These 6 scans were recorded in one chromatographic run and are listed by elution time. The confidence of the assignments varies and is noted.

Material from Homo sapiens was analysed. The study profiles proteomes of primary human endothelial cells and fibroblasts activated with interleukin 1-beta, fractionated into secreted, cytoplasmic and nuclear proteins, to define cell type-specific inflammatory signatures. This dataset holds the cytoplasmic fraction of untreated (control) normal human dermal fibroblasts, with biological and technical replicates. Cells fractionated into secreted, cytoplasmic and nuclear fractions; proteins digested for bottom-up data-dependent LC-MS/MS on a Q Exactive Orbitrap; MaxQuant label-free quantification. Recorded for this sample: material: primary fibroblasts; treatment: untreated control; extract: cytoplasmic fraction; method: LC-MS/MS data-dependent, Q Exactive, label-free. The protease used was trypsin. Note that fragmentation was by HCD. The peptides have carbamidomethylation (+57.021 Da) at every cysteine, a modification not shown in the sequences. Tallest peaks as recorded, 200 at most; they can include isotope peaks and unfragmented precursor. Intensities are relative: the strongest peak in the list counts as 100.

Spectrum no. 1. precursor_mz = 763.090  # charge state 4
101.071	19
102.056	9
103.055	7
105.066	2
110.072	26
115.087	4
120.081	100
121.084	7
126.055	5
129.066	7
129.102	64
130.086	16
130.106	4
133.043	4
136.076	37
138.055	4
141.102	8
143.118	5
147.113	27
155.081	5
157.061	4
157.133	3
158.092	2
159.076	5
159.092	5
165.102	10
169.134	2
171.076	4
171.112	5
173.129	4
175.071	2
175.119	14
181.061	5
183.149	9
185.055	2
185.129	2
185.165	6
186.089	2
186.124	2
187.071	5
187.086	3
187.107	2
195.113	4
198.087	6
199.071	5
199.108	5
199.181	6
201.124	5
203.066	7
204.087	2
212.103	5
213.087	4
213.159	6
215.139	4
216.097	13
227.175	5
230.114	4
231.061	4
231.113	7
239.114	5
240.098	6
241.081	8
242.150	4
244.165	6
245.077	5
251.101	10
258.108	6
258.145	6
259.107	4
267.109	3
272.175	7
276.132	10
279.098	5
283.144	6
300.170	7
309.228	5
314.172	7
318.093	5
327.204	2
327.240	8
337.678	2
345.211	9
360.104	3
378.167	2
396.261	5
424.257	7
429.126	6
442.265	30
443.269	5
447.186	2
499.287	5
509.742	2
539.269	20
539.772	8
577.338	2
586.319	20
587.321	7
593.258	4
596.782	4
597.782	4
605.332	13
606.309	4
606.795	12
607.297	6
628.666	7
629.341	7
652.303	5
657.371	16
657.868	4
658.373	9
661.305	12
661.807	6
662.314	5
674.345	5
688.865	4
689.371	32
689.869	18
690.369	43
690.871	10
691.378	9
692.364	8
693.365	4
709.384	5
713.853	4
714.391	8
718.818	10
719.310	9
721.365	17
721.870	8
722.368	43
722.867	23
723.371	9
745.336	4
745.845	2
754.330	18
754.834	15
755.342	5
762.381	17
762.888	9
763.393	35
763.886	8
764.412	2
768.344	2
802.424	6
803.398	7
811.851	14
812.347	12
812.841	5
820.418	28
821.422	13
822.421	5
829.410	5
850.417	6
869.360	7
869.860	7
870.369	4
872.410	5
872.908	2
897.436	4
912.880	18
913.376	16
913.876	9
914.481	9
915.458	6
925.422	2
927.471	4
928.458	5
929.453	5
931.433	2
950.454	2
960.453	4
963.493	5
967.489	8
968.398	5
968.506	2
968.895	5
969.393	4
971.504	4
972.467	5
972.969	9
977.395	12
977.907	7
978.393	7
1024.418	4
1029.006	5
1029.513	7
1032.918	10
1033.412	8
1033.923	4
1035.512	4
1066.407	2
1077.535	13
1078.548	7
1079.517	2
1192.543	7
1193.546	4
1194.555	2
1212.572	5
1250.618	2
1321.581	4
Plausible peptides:
#1 KVVDYSQFQESDDADEDYGRDSGPPTK with an M+1 precursor, probability 0.90
PTMs: none | Cleavages seen: 19 of 26 | Neutral mass: 3048.331 Da (M+1 peak)
Assignments: [(101.07, "imm(Q)"), (102.06, "imm(E)"), (120.08, "imm(F)"), (121.08, "imm(F) isotope"), (129.10, "y1-H2O"), (130.09, "y1-NH3"), (130.11, "y1-H2O isotope"), (136.08, "imm(Y)"), (147.11, "y1"), (155.08, "GP internal"), (159.08, "DA-CO internal"), (171.11, "PT-CO internal"), (175.07, "SD-CO internal"), (185.06, "SD-H2O internal"), (187.07, "DA internal"), (195.11, "PP internal"), (198.09, "SQ-H2O internal"), (199.11, "PT internal"), (203.07, "SD internal"), (216.10, "SQ internal"), (230.11, "QE-CO internal"), (231.06, "DD internal"), (240.10, "QE-H2O internal"), (245.08, "DE internal"), (251.10, "YS internal"), (258.11, "QE internal"), (276.13, "QF internal"), (279.10, "DY internal"), (309.23, "b3-H2O"), (314.17, "VVD internal"), (318.09, "SDD internal"), (327.20, "y3-H2O"), (327.24, "b3"), (337.68, "b6-H2O^2"), (345.21, "y3"), (360.10, "DED internal"), (378.17, "VDY internal"), (424.26, "b4-H2O"), (442.27, "b4"), (443.27, "b4 isotope"), (499.29, "y5"), (539.27, "y10^2"), (539.77, "y10^2 isotope"), (577.34, "a5"), (586.32, "y6"), (587.32, "y6 isotope"), (596.78, "y11^2"), (605.33, "b5"), (652.30, "y12-H2O^2"), (661.31, "y12^2"), (661.81, "y12^2 isotope"), (662.31, "y12^2 2nd isotope"), (674.35, "b6-H2O"), (692.36, "b6"), (693.37, "b6 isotope"), (718.82, "y13^2"), (745.34, "y14-H2O^2"), (754.33, "y14^2"), (754.83, "y14^2 isotope"), (755.34, "y14^2 2nd isotope"), (803.40, "b7-NH3"), (811.85, "y15^2"), (812.35, "y15^2 isotope"), (812.84, "y15^2 2nd isotope"), (820.42, "b7"), (821.42, "b7 isotope"), (822.42, "b7 2nd isotope"), (869.36, "y16^2"), (869.86, "y16^2 isotope"), (870.37, "y16^2 2nd isotope"), (897.44, "y9-NH3"), (912.88, "y17^2"), (913.38, "y17^2 isotope"), (913.88, "y17^2 2nd isotope"), (950.45, "b8-NH3"), (967.49, "b8"), (968.40, "y18-H2O^2"), (968.90, "y18-H2O^2 isotope"), (969.39, "y18-H2O^2 2nd isotope"), (977.40, "y18^2"), (1032.92, "y19-NH3^2"), (1033.41, "y19-NH3^2 isotope"), (1033.92, "y19-NH3^2 2nd isotope"), (1077.54, "y10")]

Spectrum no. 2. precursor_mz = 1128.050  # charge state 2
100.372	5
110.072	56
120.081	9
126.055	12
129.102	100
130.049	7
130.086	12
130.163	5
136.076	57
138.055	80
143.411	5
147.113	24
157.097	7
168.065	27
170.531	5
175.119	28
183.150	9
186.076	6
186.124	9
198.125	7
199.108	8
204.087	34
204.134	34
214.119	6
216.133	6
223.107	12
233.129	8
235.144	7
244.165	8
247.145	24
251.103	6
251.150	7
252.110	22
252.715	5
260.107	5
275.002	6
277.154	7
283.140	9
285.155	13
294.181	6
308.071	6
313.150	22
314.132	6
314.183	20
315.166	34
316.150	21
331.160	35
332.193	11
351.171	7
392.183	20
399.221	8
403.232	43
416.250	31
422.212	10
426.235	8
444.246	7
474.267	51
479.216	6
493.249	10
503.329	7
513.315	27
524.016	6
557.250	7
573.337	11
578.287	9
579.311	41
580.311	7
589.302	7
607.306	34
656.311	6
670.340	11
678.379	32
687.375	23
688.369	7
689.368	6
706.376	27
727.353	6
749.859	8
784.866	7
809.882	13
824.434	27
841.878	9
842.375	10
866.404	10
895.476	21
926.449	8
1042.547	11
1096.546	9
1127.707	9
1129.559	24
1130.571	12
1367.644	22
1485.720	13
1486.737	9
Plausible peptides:
#1 KSDIYVCM[Oxidation]ISFAHNVAAQGK, probability 0.95
PTMs: oxidation on M8 | Cleavages seen: 16 of 19 | Neutral mass: 2254.085 Da
Assignments: [(110.07, "imm(H)"), (120.08, "imm(F)"), (129.10, "y1-H2O"), (130.09, "y1-NH3"), (136.08, "imm(Y)"), (147.11, "y1"), (186.12, "y2-H2O"), (198.13, "b2-H2O"), (199.11, "b2-NH3"), (204.13, "y2"), (214.12, "NV internal"), (216.13, "b2"), (252.11, "HN internal"), (260.11, "VC internal"), (277.15, "IY internal"), (285.16, "NVA internal"), (308.07, "CM[Oxidation] internal"), (313.15, "b3-H2O"), (314.13, "b3-NH3"), (314.18, "y3-H2O"), (315.17, "y3-NH3"), (316.15, "SDI internal"), (331.16, "b3"), (332.19, "y3"), (392.18, "DIY internal"), (403.23, "y4"), (416.25, "a4"), (422.21, "AHNV internal"), (426.24, "b4-H2O"), (444.25, "b4"), (474.27, "y5"), (479.22, "SDIY internal"), (573.34, "y6"), (579.31, "a5"), (580.31, "a5 isotope"), (589.30, "b5-H2O"), (607.31, "b5"), (670.34, "y7-NH3"), (678.38, "a6"), (687.38, "y7"), (688.37, "b6-H2O"), (706.38, "b6"), (784.87, "b13^2"), (824.43, "y8"), (841.88, "b14^2"), (842.38, "b14^2 isotope"), (866.40, "b7"), (895.48, "y9"), (1042.55, "y10"), (1485.72, "y14-CH4SO")]

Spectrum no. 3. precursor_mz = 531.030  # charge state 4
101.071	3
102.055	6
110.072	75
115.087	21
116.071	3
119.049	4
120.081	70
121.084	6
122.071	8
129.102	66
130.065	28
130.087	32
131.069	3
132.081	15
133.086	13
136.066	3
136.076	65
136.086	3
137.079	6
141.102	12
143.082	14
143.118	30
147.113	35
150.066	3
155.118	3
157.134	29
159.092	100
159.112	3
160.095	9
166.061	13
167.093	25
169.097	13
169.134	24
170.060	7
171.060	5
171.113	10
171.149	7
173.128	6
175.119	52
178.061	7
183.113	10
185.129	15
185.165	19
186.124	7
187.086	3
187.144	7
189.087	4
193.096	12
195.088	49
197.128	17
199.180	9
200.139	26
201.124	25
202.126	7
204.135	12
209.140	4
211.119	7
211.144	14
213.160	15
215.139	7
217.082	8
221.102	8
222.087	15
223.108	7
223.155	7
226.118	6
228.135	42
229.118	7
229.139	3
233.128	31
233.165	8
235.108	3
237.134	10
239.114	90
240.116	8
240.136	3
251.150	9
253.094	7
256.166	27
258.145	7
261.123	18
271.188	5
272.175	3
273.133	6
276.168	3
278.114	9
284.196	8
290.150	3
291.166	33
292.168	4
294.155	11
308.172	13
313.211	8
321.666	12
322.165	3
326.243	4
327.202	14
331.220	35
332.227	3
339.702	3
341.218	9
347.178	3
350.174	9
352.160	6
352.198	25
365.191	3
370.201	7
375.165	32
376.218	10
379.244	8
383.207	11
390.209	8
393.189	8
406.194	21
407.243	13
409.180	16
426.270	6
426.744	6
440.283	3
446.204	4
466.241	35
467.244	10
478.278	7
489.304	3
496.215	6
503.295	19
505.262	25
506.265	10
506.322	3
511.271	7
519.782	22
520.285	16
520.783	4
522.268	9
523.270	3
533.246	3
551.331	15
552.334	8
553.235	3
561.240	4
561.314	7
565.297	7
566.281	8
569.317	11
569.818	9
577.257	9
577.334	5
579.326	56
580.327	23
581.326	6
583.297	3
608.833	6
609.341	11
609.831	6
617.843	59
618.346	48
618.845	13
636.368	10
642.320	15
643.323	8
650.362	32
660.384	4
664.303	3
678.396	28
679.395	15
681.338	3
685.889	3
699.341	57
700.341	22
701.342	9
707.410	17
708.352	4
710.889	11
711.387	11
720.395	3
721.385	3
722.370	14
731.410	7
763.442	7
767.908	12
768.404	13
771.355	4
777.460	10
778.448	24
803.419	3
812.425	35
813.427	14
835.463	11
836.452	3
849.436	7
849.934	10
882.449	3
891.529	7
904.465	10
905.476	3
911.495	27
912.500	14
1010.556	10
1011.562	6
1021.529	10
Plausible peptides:
#1 AALAPYNWPVWLGVHDRR, probability 0.90
PTMs: none | Cleavages seen: 13 of 17 | Neutral mass: 2120.091 Da
Assignments: [(110.07, "imm(H)"), (115.09, "a2"), (136.08, "imm(Y)"), (137.08, "imm(Y) isotope"), (143.08, "b2"), (159.09, "imm(W)"), (160.10, "imm(W) isotope"), (175.12, "y1"), (256.17, "b3"), (294.16, "GVH internal"), (313.21, "y2-H2O"), (327.20, "b4"), (331.22, "y2"), (332.23, "y2 isotope"), (352.16, "VHD internal"), (370.20, "y6^2"), (375.17, "PYN internal"), (383.21, "WPV internal"), (407.24, "LGVH internal"), (409.18, "GVHD internal"), (426.74, "y7^2"), (446.20, "APYN internal"), (467.24, "y15^4"), (511.27, "y8-NH3^2"), (519.78, "y8^2"), (520.29, "y8^2 isotope"), (520.78, "y8^2 2nd isotope"), (565.30, "y4-H2O"), (566.28, "y4-NH3"), (569.32, "y9^2"), (569.82, "y9^2 isotope"), (608.83, "y10-H2O^2"), (617.84, "y10^2"), (618.35, "y10^2 isotope"), (618.85, "y10^2 2nd isotope"), (710.89, "y11^2"), (711.39, "y11^2 isotope"), (721.39, "y6-H2O"), (722.37, "y6-NH3"), (767.91, "y12^2"), (768.40, "y12^2 isotope"), (835.46, "y7-NH3"), (849.44, "y13^2"), (849.93, "y13^2 isotope"), (1021.53, "y8-NH3")]

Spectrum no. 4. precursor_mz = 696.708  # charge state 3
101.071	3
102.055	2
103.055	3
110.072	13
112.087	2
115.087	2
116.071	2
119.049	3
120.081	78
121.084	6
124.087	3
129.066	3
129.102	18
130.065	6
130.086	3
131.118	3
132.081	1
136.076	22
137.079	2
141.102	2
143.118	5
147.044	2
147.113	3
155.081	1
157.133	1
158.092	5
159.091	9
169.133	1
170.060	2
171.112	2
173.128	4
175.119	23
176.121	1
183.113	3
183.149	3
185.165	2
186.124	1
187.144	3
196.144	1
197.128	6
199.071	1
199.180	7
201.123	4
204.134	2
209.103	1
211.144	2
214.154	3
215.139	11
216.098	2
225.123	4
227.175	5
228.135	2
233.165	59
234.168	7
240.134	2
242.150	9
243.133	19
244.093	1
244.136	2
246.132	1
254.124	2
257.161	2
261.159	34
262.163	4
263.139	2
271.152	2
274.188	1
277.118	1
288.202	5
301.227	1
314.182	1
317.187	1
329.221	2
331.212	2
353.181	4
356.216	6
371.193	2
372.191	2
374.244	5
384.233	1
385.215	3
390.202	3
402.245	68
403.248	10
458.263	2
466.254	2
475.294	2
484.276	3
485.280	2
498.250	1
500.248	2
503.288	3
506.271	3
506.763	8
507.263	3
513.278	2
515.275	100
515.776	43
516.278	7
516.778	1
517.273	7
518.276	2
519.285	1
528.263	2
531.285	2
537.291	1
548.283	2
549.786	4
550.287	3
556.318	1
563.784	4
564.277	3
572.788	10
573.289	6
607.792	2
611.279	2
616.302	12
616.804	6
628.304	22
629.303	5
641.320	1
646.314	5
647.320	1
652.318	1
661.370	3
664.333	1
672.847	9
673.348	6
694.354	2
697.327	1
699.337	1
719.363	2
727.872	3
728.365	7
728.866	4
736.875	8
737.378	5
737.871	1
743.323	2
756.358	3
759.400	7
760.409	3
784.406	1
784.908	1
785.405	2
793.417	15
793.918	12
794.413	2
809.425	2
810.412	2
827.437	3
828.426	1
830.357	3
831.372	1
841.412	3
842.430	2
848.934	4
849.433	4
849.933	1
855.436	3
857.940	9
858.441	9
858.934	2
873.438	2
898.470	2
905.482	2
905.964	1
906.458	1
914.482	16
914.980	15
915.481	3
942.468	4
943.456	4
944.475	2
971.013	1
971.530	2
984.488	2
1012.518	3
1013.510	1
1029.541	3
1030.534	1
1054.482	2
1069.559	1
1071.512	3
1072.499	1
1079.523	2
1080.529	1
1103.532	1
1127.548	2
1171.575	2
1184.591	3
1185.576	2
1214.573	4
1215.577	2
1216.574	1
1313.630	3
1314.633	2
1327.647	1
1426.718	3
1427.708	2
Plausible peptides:
#1 FLLELQISN[Deamidated]NRLEDAGVR, probability 0.99
PTMs: deamidation on N9 | Cleavages seen: 15 of 17 | Neutral mass: 2087.102 Da
Assignments: [(101.07, "imm(Q)"), (102.06, "imm(E)"), (112.09, "imm(R-NH3)"), (120.08, "imm(F)"), (121.08, "imm(F) isotope"), (129.07, "AG internal"), (158.09, "y1-NH3"), (173.13, "IS-CO internal"), (175.12, "y1"), (176.12, "y1 isotope"), (183.11, "IS-H2O internal"), (199.18, "LL-CO internal"), (201.12, "IS internal"), (214.15, "LQ-CO internal"), (215.14, "LE-CO internal"), (225.12, "LE-H2O internal"), (227.18, "LL internal"), (228.14, "AGV internal"), (233.17, "a2"), (234.17, "a2 isotope"), (242.15, "LQ internal"), (243.13, "LE internal"), (244.09, "DAG internal"), (244.14, "LE internal isotope"), (257.16, "y2-NH3"), (261.16, "b2"), (262.16, "b2 isotope"), (271.15, "NR internal"), (274.19, "y2"), (314.18, "y3-NH3"), (331.21, "y3"), (353.18, "ELQ-H2O internal"), (356.22, "LLE internal"), (371.19, "ELQ internal"), (374.24, "b3"), (384.23, "y4-H2O"), (385.22, "y4-NH3"), (402.25, "y4"), (403.25, "y4 isotope"), (475.29, "a4"), (484.28, "LELQ internal"), (500.25, "y5-NH3"), (503.29, "b4"), (506.27, "y9-H2O^2"), (506.76, "y9-NH3^2"), (507.26, "y9-NH3^2 isotope"), (513.28, "NRLE internal"), (515.28, "y9^2"), (515.78, "y9^2 isotope"), (516.28, "y9^2 2nd isotope"), (516.78, "y9^2 3rd isotope"), (517.27, "y5"), (518.28, "y5 isotope"), (563.78, "y10-H2O^2"), (564.28, "y10-NH3^2"), (572.79, "y10^2"), (573.29, "y10^2 isotope"), (607.79, "y11-NH3^2"), (616.30, "y11^2"), (616.80, "y11^2 isotope"), (628.30, "y6-H2O"), (629.30, "y6-H2O isotope"), (646.31, "y6"), (647.32, "y6 isotope"), (664.33, "y12-NH3^2"), (672.85, "y12^2"), (673.35, "y12^2 isotope"), (727.87, "y13-H2O^2"), (728.37, "y13-NH3^2"), (728.87, "y13-NH3^2 isotope"), (736.88, "y13^2"), (737.38, "y13^2 isotope"), (759.40, "y7"), (760.41, "y7 isotope"), (784.41, "y14-H2O^2"), (784.91, "y14-H2O^2 isotope"), (785.41, "y14-H2O^2 2nd isotope"), (793.42, "y14^2"), (793.92, "y14^2 isotope"), (794.41, "y14^2 2nd isotope"), (848.93, "y15-H2O^2"), (849.43, "y15-H2O^2 isotope"), (849.93, "y15-H2O^2 2nd isotope"), (857.94, "y15^2"), (858.44, "y15^2 isotope"), (898.47, "y8-NH3"), (905.48, "y16-H2O^2"), (905.96, "y16-NH3^2"), (906.46, "y16-NH3^2 isotope"), (914.48, "y16^2"), (914.98, "y16^2 isotope"), (915.48, "y16^2 2nd isotope"), (1012.52, "y9-NH3"), (1029.54, "y9"), (1127.55, "y10-NH3"), (1214.57, "y11-NH3"), (1215.58, "y11-NH3 isotope"), (1216.57, "y11-NH3 2nd isotope"), (1327.65, "y12-NH3")]

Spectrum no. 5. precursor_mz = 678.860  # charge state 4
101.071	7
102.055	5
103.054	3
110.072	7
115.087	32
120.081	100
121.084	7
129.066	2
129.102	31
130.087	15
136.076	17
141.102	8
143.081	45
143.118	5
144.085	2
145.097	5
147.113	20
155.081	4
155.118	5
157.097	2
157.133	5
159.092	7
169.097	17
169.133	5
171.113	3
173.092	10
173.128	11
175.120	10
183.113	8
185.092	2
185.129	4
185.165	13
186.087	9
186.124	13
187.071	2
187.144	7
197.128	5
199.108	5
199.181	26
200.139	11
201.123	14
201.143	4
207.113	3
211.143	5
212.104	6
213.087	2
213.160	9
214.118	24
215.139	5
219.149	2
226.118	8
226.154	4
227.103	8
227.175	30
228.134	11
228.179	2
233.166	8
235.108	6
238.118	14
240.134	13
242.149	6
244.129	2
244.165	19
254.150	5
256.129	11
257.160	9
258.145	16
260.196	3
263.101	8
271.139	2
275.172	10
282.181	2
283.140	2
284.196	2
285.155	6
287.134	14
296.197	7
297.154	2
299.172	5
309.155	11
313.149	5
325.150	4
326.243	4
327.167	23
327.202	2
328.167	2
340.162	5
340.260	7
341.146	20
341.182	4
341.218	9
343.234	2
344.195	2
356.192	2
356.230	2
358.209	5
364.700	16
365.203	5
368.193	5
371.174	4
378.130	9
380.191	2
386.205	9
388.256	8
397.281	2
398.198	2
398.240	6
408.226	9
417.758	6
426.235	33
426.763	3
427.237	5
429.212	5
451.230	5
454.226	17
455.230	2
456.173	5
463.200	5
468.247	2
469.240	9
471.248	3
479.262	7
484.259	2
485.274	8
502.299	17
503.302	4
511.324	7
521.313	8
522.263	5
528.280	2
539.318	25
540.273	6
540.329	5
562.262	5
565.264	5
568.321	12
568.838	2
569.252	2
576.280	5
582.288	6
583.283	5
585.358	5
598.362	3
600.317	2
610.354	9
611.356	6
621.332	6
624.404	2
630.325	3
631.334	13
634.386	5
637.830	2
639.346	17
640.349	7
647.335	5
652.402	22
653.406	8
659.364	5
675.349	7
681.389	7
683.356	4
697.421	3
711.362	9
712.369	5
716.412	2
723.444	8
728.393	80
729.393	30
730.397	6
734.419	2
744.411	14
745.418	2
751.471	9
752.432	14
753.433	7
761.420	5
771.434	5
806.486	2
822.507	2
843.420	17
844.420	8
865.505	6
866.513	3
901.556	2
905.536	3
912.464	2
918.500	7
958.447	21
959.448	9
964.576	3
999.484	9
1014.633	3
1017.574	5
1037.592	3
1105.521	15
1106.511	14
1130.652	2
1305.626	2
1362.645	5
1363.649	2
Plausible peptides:
#1 AAAPGTAVLLVTAN[Deamidated]VGSLFDDPENLQK, probability 0.60
#2 AAAPGTAVLLVTANVGSLFDDPENLQK with an M+1 precursor, probability 0.40
A deamidated peptide is hard to tell from a heavier isotope of the unmodified one.
Neutral mass: 2711.411 Da
Assignments for the leading candidate: [(101.07, "imm(Q)"), (102.06, "imm(E)"), (115.09, "a2"), (120.08, "imm(F)"), (121.08, "imm(F) isotope"), (129.10, "y1-H2O"), (130.09, "y1-NH3"), (141.10, "AP-CO internal"), (143.08, "b2"), (143.12, "AV-CO internal"), (144.09, "b2 isotope"), (145.10, "TA-CO internal"), (147.11, "y1"), (155.08, "PG internal"), (157.10, "VG internal"), (169.10, "AP internal"), (171.11, "AV internal"), (173.09, "TA internal"), (173.13, "VT-CO internal"), (183.11, "VT-H2O internal"), (185.09, "DP-CO internal"), (185.17, "VL-CO internal"), (186.12, "a3"), (187.07, "AN[Deamidated] internal"), (199.11, "PE-CO internal"), (199.18, "LL-CO internal"), (200.14, "NL-CO internal"), (201.12, "VT internal"), (201.14, "NL-CO internal isotope"), (213.09, "DP internal"), (213.16, "VL internal"), (214.12, "b3"), (226.12, "APG internal"), (227.10, "PE internal"), (227.18, "LL internal"), (228.13, "NL internal"), (228.18, "LL internal isotope"), (235.11, "FD-CO internal"), (238.12, "PGT-H2O internal"), (240.13, "AAP internal"), (242.15, "LQ internal"), (244.13, "VGS internal"), (256.13, "PGT internal"), (257.16, "y2-H2O"), (258.15, "y2-NH3"), (263.10, "FD internal"), (275.17, "y2"), (284.20, "AVL internal"), (297.15, "AAPG internal"), (326.24, "VLL internal"), (327.17, "APGT internal"), (328.17, "APGT internal isotope"), (341.15, "PEN internal"), (356.19, "NLQ internal"), (364.70, "y6^2"), (365.20, "y6^2 isotope"), (368.19, "b5"), (378.13, "FDD internal"), (388.26, "y3"), (397.28, "AVLL internal"), (426.24, "PGTAV internal"), (427.24, "PGTAV internal isotope"), (451.23, "b6-H2O"), (454.23, "PENL internal"), (455.23, "PENL internal isotope"), (456.17, "DPEN internal"), (469.24, "b6"), (485.27, "y4-NH3"), (502.30, "y4"), (503.30, "y4 isotope"), (522.26, "b7-H2O"), (539.32, "PGTAVL internal"), (540.27, "b7"), (582.29, "PENLQ internal"), (621.33, "b8-H2O"), (639.35, "b8"), (640.35, "b8 isotope"), (711.36, "y6-NH3"), (712.37, "y6-NH3 isotope"), (728.39, "y6"), (729.39, "y6 isotope"), (730.40, "y6 2nd isotope"), (734.42, "b9-H2O"), (752.43, "b9"), (753.43, "b9 isotope"), (843.42, "y7"), (844.42, "y7 isotope"), (958.45, "y8"), (959.45, "y8 isotope"), (964.58, "b11"), (1105.52, "y9"), (1305.63, "y11"), (1362.65, "y12"), (1363.65, "y12 isotope")]

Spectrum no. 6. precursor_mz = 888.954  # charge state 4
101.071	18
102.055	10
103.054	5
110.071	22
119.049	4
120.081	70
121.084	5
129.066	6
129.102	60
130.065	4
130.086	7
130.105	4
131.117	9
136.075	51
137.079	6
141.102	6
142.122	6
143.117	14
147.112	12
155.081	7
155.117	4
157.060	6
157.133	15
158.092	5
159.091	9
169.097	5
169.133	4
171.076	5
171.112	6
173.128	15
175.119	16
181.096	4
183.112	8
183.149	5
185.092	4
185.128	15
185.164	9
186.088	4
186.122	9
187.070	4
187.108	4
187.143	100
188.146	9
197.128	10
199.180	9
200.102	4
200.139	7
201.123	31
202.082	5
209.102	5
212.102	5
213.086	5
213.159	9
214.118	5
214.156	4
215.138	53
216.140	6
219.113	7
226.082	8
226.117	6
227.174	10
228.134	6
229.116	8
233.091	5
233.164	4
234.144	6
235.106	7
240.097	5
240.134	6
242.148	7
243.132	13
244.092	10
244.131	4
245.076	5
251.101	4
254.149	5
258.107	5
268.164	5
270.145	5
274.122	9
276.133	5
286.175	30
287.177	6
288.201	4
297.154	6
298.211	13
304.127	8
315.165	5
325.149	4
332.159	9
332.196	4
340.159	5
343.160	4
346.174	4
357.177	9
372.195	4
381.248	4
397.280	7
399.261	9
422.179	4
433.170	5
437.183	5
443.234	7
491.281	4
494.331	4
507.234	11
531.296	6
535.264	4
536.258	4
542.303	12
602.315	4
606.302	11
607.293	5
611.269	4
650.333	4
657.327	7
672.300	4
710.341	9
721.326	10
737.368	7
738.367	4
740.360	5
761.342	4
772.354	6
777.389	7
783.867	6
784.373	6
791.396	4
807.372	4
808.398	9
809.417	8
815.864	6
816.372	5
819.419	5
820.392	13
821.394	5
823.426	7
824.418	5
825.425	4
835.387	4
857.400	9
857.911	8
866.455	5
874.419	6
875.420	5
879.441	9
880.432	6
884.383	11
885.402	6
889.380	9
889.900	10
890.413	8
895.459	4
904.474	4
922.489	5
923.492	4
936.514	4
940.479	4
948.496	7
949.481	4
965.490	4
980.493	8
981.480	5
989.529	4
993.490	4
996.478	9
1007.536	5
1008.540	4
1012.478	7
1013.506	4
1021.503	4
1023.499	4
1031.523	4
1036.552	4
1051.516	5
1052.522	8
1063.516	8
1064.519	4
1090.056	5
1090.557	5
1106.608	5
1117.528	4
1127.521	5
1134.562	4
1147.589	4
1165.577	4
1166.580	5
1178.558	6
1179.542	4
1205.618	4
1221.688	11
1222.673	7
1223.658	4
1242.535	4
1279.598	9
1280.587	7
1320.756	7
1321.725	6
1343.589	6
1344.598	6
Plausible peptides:
#1 TLALLVLAHSSDVLENVFSSLTDDKYDVAM[Oxidation]NR, probability 0.99
PTMs: oxidation on M30 | Cleavages seen: 18 of 31 | Neutral mass: 3551.787 Da
Assignments: [(102.06, "imm(E)"), (110.07, "imm(H)"), (120.08, "imm(F)"), (121.08, "imm(F) isotope"), (136.08, "imm(Y)"), (137.08, "imm(Y) isotope"), (158.09, "y1-NH3"), (175.12, "y1"), (187.14, "a2"), (188.15, "a2 isotope"), (197.13, "b2-H2O"), (215.14, "b2"), (216.14, "b2 isotope"), (268.16, "b3-H2O"), (286.18, "b3"), (287.18, "b3 isotope"), (298.21, "LAL internal"), (325.15, "ENV-H2O internal"), (343.16, "ENV internal"), (357.18, "LEN internal"), (381.25, "b4-H2O"), (397.28, "ALLV internal"), (399.26, "b4"), (443.23, "y4-CH4SO"), (494.33, "b5-H2O"), (507.23, "y4"), (542.30, "y5-CH4SO"), (606.30, "y5"), (657.33, "y6-CH4SO"), (672.30, "y11^2"), (721.33, "y6"), (740.36, "y13-CH4SO^2"), (772.35, "y13^2"), (783.87, "y14-CH4SO^2"), (784.37, "y14-CH4SO^2 isotope"), (807.37, "y14-NH3^2"), (815.86, "y14^2"), (816.37, "y14^2 isotope"), (820.39, "y7-CH4SO"), (821.39, "y7-CH4SO isotope"), (874.42, "y23^3"), (884.38, "y7"), (981.48, "y26^3"), (1012.48, "y8"), (1063.52, "y9-CH4SO"), (1064.52, "y9-CH4SO isotope"), (1127.52, "y9"), (1134.56, "y20-CH4SO^2"), (1166.58, "y20^2"), (1221.69, "b12"), (1242.54, "y10"), (1320.76, "b13"), (1343.59, "y11"), (1344.60, "y11 isotope")]